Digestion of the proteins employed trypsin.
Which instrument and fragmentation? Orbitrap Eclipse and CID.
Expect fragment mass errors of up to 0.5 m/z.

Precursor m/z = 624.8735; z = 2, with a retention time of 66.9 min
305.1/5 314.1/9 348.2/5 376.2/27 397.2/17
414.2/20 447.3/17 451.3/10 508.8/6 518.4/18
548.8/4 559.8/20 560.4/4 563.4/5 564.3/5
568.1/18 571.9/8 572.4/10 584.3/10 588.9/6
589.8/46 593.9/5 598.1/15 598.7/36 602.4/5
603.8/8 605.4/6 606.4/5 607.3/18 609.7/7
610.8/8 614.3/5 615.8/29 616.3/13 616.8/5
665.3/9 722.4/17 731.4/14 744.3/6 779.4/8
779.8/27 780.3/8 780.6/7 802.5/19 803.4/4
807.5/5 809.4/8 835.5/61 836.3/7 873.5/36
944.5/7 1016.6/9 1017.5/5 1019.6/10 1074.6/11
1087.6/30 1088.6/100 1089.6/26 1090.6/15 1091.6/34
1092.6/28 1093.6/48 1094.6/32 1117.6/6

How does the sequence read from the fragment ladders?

Precursor m/z = 624.8735, charge = 2+, neutral mass = 1247.732 Da.

In the y series, reading runs from the C-terminus and begins at water plus a proton (19.018):
y? 414.2: +395.2 = a gap that this step does not resolve
y? 584.3: +170.1 = maybe A + V, or G + L/I; order not shown
y? 731.4: +147.1 = F
y? 802.5: +71.1 = A
y? 873.5: +71.0 = A
Final y -> MH+: 375.2 = A with the terminal +304.21

From the N-terminus, the b series, with one proton (1.007) as its origin:
b1 376.2: +375.2 = A with the terminal +304.21
b2 447.3: +71.1 = A
b3 518.4: +71.1 = A
b4 665.3: +146.9 = F
b5 722.4: +57.1 = G
b6 835.5: +113.1 = L/I
b? 1074.6: +239.1 = a gap that this step does not resolve
Gap from the last b ion to MH+ - H2O: 156.1 = R

Partial sequence: [TMTpro]-AAAFGL[239.1]R. Read L as L or I.

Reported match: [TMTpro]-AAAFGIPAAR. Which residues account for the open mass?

239.1 Da is PAA, whose residues add up to 239.127.
Peptide mass: 1247.731 Da (calculated).

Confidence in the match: firm
Identified fragments:
| m/z | ion |
|---|---|
| 414.2 | y(4) |
| 584.3 | y(6) |
| 731.4 | y(7) |
| 802.5 | y(8) |
| 873.5 | y(9) |
| 376.2 | b(1) |
| 447.3 | b(2) |
| 518.4 | b(3) |
| 665.3 | b(4) |
| 722.4 | b(5) |
| 835.5 | b(6) |
| 1074.6 | b(9) |
| 397.2 | y(4)-NH3 |
| 348.2 | a(1) |
| 807.5 | a(6) |
| 615.8 | p-H2O++ |
| 803.4 | y(8) M+1 |
| 836.3 | b(6) M+1 |